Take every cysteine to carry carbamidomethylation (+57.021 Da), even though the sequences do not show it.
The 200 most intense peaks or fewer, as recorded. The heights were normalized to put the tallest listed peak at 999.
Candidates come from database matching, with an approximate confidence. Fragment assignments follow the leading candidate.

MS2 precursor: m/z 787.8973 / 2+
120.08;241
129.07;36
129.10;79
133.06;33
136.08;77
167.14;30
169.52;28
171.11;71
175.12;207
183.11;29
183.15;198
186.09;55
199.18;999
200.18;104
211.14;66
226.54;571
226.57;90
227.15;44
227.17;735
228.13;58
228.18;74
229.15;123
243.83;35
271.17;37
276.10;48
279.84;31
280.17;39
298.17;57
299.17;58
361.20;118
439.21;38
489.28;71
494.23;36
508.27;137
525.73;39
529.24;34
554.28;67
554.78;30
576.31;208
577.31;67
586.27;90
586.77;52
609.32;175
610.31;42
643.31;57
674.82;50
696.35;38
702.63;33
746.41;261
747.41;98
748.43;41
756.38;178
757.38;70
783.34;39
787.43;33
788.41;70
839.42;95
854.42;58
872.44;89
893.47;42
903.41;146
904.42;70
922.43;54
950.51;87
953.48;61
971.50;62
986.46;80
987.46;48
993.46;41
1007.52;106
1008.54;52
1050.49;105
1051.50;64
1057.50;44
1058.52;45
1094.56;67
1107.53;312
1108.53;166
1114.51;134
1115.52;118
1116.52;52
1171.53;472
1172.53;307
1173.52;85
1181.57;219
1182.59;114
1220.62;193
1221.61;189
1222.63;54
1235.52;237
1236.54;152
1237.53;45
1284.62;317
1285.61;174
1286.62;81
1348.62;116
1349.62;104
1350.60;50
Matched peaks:
| m/z | ion |
|---|---|
| 175.12 | y1 |
| 361.20 | y2 |
| 508.27 | y3 |
| 609.32 | y4 |
| 756.38 | y5 |
| 903.41 | y6 |
| 525.73 | y7 2+ |
| 1235.52 | y10 |
| 1348.62 | y11 |
| 674.82 | y11 2+ |
| 227.17 | b2 |
| 986.46 | y7-CH4SO |
| 1114.51 | y9-CH4SO |
| 1171.53 | y10-CH4SO |
| 1284.62 | y11-CH4SO |
| 199.18 | a2 |
| 186.09 | int(GGA) |
| 228.13 | int(IGG) |
| 276.10 | int(GAM(+15.99)) |
| 299.17 | int(IGGA) |
| 120.08 | imm F |
| 200.18 | a2 iso1 |
| 228.18 | b2 iso1 |
| 757.38 | y5 iso1 |
| 904.42 | y6 iso1 |
| 987.46 | y7-CH4SO iso1 |
| 1115.52 | y9-CH4SO iso1 |
| 1116.52 | y9-CH4SO iso2 |
| 1172.53 | y10-CH4SO iso1 |
| 1236.54 | y10 iso1 |
| 1237.53 | y10 iso2 |
| 1285.61 | y11-CH4SO iso1 |
| 1286.62 | y11-CH4SO iso2 |
| 1349.62 | y11 iso1 |
Peptide candidates: {"IIIGGAM(+15.99)M(+15.99)FTFWR": "99%"}
Modified residues: oxidation on M7 and oxidation on M8
Molecular formula: C74H111N17O17S2
Mass error: +1.0 ppm
Share of listed intensity explained: 52%
Bonds covered: 9 of 12
Order not shown by the fragments: G4-A6

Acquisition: organism=Fervidobacterium changbaicum. Protein cleavage by trypsin. Source instrument: Orbitrap Exploris 480.